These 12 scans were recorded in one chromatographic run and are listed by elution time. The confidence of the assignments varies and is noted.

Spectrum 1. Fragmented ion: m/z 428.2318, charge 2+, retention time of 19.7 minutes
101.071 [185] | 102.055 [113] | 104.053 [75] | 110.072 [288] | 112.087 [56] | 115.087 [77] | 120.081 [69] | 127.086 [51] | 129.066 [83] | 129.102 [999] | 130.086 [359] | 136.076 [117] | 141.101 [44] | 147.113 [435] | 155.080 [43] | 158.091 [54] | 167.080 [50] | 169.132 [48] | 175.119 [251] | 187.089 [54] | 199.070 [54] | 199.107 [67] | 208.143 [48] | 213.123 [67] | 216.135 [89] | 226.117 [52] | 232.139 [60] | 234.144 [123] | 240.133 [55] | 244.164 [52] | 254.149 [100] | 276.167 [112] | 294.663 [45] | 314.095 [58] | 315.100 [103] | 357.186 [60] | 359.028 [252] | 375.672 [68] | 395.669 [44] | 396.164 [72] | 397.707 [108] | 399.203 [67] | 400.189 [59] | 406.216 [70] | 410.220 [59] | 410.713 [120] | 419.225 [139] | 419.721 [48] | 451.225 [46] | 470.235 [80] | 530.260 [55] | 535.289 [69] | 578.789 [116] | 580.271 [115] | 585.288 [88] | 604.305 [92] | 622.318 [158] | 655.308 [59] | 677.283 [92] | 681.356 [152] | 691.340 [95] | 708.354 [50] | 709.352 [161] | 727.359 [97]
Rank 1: (fo)-KPPPSSSK
ID confidence: more likely than not
Could also be: KPPPS(fo)SSK (less likely)
The doubt is over which residue is modified.
Protein match: Fas-binding factor 1 (Fbf1, A2A870)
Fragment annotation (best match):
129.10  a1
130.09  y1-NH3
147.11  y1
216.14  y2-H2O
234.14  y2
254.15  b2
419.23  prec-H2O²⁺
419.72  prec-NH3²⁺
535.29  b5
585.29  y6-NH3
604.31  b6-H2O
622.32  b6
681.36  y7-H2O
691.34  b7-H2O
709.35  b7

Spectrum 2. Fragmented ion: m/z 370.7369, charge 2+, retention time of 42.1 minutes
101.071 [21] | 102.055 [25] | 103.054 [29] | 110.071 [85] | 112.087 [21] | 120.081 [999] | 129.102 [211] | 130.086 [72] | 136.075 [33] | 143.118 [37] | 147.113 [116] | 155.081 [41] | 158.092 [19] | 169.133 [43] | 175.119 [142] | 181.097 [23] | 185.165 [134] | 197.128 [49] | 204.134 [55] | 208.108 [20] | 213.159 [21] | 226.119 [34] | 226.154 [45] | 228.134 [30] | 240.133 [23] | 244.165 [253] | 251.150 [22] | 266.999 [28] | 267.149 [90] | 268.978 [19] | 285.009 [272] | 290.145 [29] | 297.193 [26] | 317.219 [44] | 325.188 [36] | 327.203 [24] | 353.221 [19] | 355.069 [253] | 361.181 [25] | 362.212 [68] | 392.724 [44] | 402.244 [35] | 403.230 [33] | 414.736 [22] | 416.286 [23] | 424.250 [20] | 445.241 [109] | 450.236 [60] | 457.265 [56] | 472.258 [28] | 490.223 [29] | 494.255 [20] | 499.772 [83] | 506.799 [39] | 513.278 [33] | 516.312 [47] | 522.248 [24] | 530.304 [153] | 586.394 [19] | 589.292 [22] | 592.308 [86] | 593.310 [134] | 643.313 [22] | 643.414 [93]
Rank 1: PGAVVLGK
ID confidence: highly likely
Chemical formula: C34H61N9O9 | Mass error: +0.0 ppm | Protein match: Phospholipid-transporting ATPase IA (Atp8a1, P70704)
Fragment annotation:
129.10  y1-H2O
130.09  y1-NH3
147.11  y1
155.08  b2
204.13  y2
208.11  b3-H2O
226.12  b3
297.19  a4
317.22  y3
325.19  b4
416.29  y4
586.39  y6
643.41  y7

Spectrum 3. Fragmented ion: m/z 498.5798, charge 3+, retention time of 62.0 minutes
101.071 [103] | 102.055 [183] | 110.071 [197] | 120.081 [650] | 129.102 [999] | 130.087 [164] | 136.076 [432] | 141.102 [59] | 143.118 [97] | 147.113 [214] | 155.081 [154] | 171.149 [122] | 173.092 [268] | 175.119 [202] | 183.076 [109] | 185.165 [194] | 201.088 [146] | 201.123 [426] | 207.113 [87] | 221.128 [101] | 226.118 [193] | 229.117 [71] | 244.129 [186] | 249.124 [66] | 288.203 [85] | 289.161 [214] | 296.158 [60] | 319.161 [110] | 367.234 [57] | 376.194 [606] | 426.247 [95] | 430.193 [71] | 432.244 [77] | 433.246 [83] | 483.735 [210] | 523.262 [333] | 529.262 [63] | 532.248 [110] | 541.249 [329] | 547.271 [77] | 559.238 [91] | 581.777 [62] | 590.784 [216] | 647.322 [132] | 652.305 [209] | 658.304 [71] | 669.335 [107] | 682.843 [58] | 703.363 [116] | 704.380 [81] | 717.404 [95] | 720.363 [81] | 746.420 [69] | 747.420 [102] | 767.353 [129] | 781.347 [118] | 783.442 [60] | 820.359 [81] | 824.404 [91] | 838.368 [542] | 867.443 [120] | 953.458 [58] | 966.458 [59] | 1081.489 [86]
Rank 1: unidentified

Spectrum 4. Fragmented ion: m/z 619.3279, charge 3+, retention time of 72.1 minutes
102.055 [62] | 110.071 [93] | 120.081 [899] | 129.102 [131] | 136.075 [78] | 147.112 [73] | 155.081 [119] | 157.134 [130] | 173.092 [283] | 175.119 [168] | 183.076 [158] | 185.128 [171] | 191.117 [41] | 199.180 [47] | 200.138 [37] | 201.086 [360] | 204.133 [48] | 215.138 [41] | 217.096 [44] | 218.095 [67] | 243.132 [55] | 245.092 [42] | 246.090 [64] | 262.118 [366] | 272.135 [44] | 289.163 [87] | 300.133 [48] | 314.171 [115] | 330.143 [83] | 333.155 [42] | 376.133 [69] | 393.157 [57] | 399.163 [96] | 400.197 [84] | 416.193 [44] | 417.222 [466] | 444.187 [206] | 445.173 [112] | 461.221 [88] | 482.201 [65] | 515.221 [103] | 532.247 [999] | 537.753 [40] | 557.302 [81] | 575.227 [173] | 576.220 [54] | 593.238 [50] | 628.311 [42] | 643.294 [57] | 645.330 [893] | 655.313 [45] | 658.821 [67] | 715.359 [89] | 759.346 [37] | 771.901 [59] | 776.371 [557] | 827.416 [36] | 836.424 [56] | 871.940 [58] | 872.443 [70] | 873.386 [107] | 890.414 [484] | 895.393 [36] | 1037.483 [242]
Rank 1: LAELLLEHDAH(cam)PNAAGK
ID confidence: less likely
Could also be: LAELLLEH(cam)DAHPNAAGK (less likely)
The doubt is over which residue is modified.
Fragment annotation (best match):
102.06  imm E
110.07  imm H
129.10  y1-H2O
147.11  y1
157.13  a2
185.13  b2
204.13  y2
314.17  b3
537.75  y10²⁺
557.30  y6
658.82  y12²⁺
715.36  y13²⁺
771.90  y14²⁺
827.42  y15-H2O²⁺
836.42  y15²⁺
871.94  y16²⁺
872.44  y16²⁺ 13C

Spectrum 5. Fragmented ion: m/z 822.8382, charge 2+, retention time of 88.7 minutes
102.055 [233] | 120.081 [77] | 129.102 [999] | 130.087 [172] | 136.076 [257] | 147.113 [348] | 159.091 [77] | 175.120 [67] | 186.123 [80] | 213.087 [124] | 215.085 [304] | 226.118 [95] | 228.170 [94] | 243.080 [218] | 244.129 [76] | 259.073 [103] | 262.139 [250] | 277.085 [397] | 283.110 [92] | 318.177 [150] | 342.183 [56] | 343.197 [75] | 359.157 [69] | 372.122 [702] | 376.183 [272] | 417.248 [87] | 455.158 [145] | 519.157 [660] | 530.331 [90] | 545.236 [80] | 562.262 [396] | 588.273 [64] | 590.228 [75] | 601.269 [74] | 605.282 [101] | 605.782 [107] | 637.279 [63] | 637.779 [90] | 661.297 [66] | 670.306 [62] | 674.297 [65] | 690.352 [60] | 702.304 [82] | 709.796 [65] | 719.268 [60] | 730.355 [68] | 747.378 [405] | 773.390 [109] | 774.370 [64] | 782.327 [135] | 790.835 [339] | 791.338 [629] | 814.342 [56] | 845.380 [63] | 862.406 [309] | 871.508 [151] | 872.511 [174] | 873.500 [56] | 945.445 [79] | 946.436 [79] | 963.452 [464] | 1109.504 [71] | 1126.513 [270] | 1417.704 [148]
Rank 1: C(pyrocam)VEM(ox)YTDGKWNDK
ID confidence: more likely than not
Fragment annotation:
102.06  imm E
129.10  y1-H2O
130.09  y1-NH3
136.08  imm Y
147.11  y1
159.09  imm W
186.12  int(GK)
215.09  a2
243.08  b2
244.13  y2-H2O
259.07  int(EM(ox)-H2O)
262.14  y2
277.09  int(EM(ox))
359.16  y3-NH3
372.12  b3
376.18  y3
455.16  b4-CH4SO
519.16  b4
545.24  y4-NH3
562.26  y4
605.28  y10-CH4SO²⁺
605.78  y10-CH4SO²⁺ 13C
637.28  y10²⁺
637.78  y10²⁺ 13C
690.35  y5
719.27  b6-CH4SO
730.36  y6-NH3
747.38  y6
790.84  prec-CH4SO²⁺
791.34  prec-CH4SO²⁺ 13C
845.38  y7-NH3
862.41  y7
945.45  y8-H2O
963.45  y8
1126.51  y9

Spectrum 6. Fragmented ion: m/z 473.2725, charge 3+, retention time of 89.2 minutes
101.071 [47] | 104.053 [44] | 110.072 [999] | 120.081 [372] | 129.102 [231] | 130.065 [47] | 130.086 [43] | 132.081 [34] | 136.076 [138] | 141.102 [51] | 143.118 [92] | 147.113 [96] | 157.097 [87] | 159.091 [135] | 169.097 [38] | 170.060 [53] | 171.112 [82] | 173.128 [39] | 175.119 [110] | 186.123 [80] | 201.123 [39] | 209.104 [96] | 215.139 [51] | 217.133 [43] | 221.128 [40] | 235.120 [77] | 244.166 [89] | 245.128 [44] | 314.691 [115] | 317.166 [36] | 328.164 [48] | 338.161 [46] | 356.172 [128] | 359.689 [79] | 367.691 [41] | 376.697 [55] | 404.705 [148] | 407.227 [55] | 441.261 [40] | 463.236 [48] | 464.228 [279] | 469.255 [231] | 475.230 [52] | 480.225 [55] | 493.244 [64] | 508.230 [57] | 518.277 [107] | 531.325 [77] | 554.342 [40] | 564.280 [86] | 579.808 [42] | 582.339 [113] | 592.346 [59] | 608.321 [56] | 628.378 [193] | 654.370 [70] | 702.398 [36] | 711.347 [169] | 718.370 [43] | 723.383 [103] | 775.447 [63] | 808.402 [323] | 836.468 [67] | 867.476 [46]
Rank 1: HAFLILMK(cam)YPK
ID confidence: more likely than not
Fragment annotation:
104.05  imm M
110.07  imm H
120.08  imm F
129.10  y1-H2O
130.09  y1-NH3
136.08  imm Y
147.11  y1
209.10  b2
244.17  y2
317.17  int(MK(cam))
338.16  b3-H2O
356.17  b3
407.23  y3
441.26  a4
469.26  b4
480.23  int(MK(cam)Y)
554.34  a5
582.34  b5
592.35  y4
723.38  y5
836.47  y6

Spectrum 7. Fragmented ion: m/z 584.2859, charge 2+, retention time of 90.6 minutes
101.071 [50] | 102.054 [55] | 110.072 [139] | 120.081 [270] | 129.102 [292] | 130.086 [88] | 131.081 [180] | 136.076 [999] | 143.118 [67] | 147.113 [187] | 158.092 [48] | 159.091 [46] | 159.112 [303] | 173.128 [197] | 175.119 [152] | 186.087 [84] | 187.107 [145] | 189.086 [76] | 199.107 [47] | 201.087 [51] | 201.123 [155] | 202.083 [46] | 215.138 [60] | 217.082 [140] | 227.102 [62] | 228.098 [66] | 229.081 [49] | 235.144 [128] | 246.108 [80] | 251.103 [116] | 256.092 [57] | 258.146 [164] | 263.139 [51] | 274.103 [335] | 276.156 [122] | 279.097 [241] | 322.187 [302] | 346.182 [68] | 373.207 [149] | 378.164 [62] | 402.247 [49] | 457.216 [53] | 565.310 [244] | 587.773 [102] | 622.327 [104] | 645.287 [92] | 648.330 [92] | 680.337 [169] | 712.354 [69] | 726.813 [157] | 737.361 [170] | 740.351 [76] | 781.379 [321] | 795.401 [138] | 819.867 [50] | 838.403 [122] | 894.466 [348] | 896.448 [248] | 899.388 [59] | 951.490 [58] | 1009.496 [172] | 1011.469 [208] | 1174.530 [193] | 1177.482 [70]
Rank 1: (cam)-TDLTDYLNR
ID confidence: about even
Could also be: TD(cam)LTDYLNR (less likely)
The doubt is over which residue is modified.
Fragment annotation (best match):
131.08  a1
136.08  imm Y
158.09  y1-NH3
175.12  y1
246.11  a2
256.09  b2-H2O
274.10  b2
402.25  y3
565.31  y4
680.34  y5
781.38  y6
894.47  y7
1009.50  y8

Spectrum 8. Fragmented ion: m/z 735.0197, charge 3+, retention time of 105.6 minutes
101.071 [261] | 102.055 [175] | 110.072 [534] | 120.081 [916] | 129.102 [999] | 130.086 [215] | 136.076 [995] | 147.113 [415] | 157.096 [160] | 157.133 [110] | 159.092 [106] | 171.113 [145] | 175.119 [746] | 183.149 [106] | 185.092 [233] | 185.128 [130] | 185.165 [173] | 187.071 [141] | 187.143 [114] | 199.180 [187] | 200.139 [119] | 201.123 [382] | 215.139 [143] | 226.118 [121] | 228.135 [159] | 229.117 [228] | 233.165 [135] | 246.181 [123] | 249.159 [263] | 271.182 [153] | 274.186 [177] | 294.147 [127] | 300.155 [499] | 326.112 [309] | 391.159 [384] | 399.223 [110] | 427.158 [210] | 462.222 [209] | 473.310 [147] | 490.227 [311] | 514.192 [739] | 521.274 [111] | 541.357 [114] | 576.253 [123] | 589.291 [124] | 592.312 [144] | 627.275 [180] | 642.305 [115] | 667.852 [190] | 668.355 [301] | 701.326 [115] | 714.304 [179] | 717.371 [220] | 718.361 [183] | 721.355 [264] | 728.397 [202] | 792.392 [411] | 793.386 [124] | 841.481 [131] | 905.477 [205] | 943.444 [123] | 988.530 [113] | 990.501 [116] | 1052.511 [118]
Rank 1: TMKPGSM(diox)SVEAFLAEANLM(ox)K
ID confidence: less likely
Could also be: TM(diox)KPGSMSVEAFLAEANLM(ox)K (less likely)
The doubt is over which residue is modified.
Fragment annotation (best match):
102.06  imm E
120.08  imm F
129.10  y1-H2O
130.09  y1-NH3
147.11  y1
294.15  y2
521.27  y4
576.25  b11²⁺
592.31  y5
721.36  y6
728.40  y7-CH4SO
792.39  y7
841.48  y8-CH4SO
905.48  y8

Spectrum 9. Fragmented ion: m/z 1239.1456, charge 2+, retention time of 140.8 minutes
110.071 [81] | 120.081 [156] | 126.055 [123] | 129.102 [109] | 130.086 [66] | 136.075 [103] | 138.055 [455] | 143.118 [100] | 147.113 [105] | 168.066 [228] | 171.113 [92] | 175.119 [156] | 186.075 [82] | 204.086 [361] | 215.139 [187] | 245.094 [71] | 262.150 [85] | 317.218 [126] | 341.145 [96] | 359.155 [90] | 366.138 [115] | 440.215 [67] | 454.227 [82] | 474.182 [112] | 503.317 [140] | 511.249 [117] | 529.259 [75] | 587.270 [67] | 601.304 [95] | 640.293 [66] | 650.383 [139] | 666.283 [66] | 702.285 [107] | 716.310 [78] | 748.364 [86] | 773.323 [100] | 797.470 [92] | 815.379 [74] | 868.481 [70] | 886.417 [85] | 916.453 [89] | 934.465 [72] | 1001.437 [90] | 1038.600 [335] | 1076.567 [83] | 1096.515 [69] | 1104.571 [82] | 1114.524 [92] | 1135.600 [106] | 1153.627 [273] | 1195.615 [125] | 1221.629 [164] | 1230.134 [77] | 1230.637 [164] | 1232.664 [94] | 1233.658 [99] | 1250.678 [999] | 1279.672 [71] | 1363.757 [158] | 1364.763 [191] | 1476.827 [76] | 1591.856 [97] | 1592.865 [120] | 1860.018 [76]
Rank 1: GIETGAEDIDILPN(deam)GLAFFSVGLK
ID confidence: almost certain
Chemical formula: C113H177N25O37 | Mass error: +1.2 ppm | Protein match: Serum paraoxonase/arylesterase 2 (Pon2, Q62086)
Fragment annotation:
120.08  imm F
129.10  y1-H2O
130.09  y1-NH3
143.12  a2
147.11  y1
171.11  b2
317.22  y3
359.16  int(ETGA)
440.22  b5-H2O
454.23  int(PN(deam)GLA)
503.32  y5
511.25  b6-H2O
529.26  b6
640.29  b7-H2O
650.38  y6
773.32  b8
868.48  y8
886.42  b9
1001.44  b10
1038.60  y10
1096.52  b11-H2O
1114.52  b11
1135.60  y11-H2O
1153.63  y11
1230.13  prec-H2O²⁺
1230.64  prec-NH3²⁺
1232.66  y12-H2O
1233.66  y12-NH3
1250.68  y12
1363.76  y13
1364.76  y13 13C
1476.83  y14
1591.86  y15
1592.87  y15 13C

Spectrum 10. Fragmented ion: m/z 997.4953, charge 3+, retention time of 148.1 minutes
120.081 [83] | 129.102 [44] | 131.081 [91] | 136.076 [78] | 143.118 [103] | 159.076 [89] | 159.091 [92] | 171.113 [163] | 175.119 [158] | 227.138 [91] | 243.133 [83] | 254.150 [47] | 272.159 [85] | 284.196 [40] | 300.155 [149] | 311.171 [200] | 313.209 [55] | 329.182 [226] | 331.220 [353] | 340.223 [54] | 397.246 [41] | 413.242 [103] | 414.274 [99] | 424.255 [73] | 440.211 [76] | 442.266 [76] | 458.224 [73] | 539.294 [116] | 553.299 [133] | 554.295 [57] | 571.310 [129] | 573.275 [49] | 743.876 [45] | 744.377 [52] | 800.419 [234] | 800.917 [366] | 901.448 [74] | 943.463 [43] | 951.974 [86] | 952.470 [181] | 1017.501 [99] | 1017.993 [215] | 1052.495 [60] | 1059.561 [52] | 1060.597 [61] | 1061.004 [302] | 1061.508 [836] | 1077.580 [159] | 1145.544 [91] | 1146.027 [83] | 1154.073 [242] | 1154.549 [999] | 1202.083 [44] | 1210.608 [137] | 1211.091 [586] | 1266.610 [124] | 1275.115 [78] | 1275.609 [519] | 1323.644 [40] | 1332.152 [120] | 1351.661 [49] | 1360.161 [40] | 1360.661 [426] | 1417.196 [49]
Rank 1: SAIGLELWSMTSDIFFDNFIISGDRR
ID confidence: almost certain
Chemical formula: C135H204N34O41S | Mass error: -0.1 ppm | Protein match: Calnexin (Canx, P35564)
Fragment annotation:
120.08  imm F
131.08  a2
159.08  b2
159.09  imm W
175.12  y1
243.13  y4-H2O²⁺
254.15  b3-H2O
272.16  b3
284.20  int(IGL)
300.16  int(GLE)
311.17  b4-H2O
313.21  y2-H2O
329.18  b4
331.22  y2
413.24  int(IGLE)
414.27  a5
424.26  b5-H2O
442.27  b5
539.29  y9²⁺
553.30  b6-H2O
571.31  b6
573.28  y5-NH3
743.88  y12²⁺
744.38  y12²⁺ 13C
800.42  y13²⁺
800.92  y13²⁺ 13C
901.45  y15²⁺
943.46  y16-NH3²⁺
951.97  y16²⁺
952.47  y16²⁺ 13C
1017.50  y17²⁺
1052.50  y18-NH3²⁺
1059.56  y9-H2O
1061.00  y18²⁺
1077.58  y9
1145.54  y19-NH3²⁺
1202.08  y20-NH3²⁺
1266.61  y21-NH3²⁺
1275.12  y21²⁺
1351.66  y23-NH3²⁺
1360.16  y23²⁺

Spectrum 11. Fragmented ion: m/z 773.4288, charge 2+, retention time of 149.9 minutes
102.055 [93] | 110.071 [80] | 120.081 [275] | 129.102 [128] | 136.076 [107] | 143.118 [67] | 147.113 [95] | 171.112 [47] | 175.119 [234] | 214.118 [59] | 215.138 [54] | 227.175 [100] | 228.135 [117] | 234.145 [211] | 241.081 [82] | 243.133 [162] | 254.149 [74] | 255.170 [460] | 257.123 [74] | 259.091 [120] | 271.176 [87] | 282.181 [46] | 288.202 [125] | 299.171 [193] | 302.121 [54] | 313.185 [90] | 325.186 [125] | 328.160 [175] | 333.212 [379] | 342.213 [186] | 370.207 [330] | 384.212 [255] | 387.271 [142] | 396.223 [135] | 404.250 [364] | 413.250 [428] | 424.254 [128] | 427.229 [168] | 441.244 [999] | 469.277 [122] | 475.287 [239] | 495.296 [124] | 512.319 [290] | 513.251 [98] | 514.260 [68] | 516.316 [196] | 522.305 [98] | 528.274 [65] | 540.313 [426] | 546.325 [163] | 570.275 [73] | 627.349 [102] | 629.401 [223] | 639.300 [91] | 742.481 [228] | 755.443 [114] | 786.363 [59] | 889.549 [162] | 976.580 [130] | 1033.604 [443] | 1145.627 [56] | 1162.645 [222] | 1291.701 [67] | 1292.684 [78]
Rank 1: (fo)-ILEEGSFLLEVLR
ID confidence: highly likely
Chemical formula: C71H116N16O22 | Mass error: -1.3 ppm | Protein match: Cytochrome P450 2F2 (Cyp2f2, P33267)
Fragment annotation:
102.06  imm E
120.08  imm F
175.12  y1
227.18  a2
255.17  b2
271.18  y2-NH3
288.20  y2
384.21  b3
387.27  y3
513.25  b4
516.32  y4
570.28  b5
629.40  y5
639.30  b6-H2O
742.48  y6
786.36  b7-H2O
889.55  y7
976.58  y8
1033.60  y9
1145.63  y10-NH3
1162.65  y10

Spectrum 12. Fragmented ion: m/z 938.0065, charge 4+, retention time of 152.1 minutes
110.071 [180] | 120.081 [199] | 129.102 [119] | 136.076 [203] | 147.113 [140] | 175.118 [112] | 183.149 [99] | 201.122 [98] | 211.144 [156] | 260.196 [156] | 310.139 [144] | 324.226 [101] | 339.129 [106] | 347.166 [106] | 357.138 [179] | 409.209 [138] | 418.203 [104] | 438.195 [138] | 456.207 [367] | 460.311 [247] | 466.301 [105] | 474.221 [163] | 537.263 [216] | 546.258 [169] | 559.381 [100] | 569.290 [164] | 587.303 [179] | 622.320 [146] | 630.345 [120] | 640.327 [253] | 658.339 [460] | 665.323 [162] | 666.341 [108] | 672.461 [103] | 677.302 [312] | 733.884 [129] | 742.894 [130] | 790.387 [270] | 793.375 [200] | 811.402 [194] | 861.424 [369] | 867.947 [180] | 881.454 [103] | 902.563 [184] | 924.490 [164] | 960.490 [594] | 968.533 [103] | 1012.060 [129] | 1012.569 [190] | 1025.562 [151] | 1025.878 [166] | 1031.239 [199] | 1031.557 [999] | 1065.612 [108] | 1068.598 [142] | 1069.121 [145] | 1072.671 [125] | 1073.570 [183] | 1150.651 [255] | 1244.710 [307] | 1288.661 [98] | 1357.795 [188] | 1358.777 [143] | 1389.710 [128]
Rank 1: N(deam)GTTVLAPPDVQQQYLSSIQHLLGDGLTELVTVIK
ID confidence: highly likely
Chemical formula: C167H274N42O55 | Mass error: +0.9 ppm | Protein match: Peroxisomal biogenesis factor 3 (Pex3, Q9QXY9)
Fragment annotation:
110.07  imm H
129.10  y1-H2O
136.08  imm Y
147.11  y1
260.20  y2
310.14  int(PPD)
357.14  b4-H2O
409.21  int(PPDV)
456.21  b5-H2O
460.31  y4
474.22  b5
537.26  int(PPDVQ)
559.38  y5
569.29  b6-H2O
587.30  b6
630.35  a7
640.33  b7-H2O
658.34  b7
665.32  int(PPDVQQ)
672.46  y6
902.56  y8
1012.06  y19²⁺
1012.57  y19²⁺ 13C
1031.24  y28³⁺
1068.60  y20²⁺
1072.67  y10
1244.71  y12
1357.80  y13

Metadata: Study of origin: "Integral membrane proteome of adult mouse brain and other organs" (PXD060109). The sample is from Mus musculus. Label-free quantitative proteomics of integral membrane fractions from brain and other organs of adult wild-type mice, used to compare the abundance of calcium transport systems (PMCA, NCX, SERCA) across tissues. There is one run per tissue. Experimental condition: genotype: wild type; material: lung; extract: integral membrane fraction (carbonate-extracted); time: adult. Cleaved with trypsin.